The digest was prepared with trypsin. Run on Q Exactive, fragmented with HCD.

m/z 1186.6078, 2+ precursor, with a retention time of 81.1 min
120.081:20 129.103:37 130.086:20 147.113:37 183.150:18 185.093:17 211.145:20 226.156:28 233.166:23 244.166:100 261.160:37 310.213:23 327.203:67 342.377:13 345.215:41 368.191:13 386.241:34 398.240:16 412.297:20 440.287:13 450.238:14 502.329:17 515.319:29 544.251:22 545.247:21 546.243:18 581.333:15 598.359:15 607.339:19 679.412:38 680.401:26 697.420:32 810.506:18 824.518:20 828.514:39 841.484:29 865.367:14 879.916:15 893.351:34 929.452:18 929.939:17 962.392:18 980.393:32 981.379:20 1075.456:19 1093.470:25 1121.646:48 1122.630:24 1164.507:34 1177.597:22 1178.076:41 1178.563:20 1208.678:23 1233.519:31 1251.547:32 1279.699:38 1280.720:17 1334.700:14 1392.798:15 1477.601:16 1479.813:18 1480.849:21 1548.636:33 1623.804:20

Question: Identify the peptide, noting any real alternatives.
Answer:
1. FMNDTFHSIASPEAPLVVATPK (0.99)

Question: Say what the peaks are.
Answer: y1 147.113; y2 244.166; y3 345.215; y5 515.319; y8 824.518; y11 1121.646; y12 1208.678; y14 1392.798; y15 1479.813; b7 893.351; b8 980.393; b9 1093.470; b10 1164.507; b11 1251.547; b16^2 879.916; b17^2 929.452; y1-18 129.103; y1-17 130.086; y2-18 226.156; y3-18 327.203; y4-18 398.240; b8-18 962.392; b9-18 1075.456; b11-18 1233.519; a7 865.367; precursor-18^2 1177.597; precursor-17^2 1178.076; int PL-28 183.150; int SP 185.093; int PL 211.145; int PLV 310.213; int PEAPLV 607.339; imm. F 120.081

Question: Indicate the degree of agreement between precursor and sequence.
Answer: Computed m/z 1186.6014, giving +5.4 ppm error.

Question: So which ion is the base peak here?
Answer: The signal at m/z 244.166 is annotated y2: the last 2 residues (PK), charge 1+.

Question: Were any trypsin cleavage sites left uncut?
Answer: Missed cleavages: none.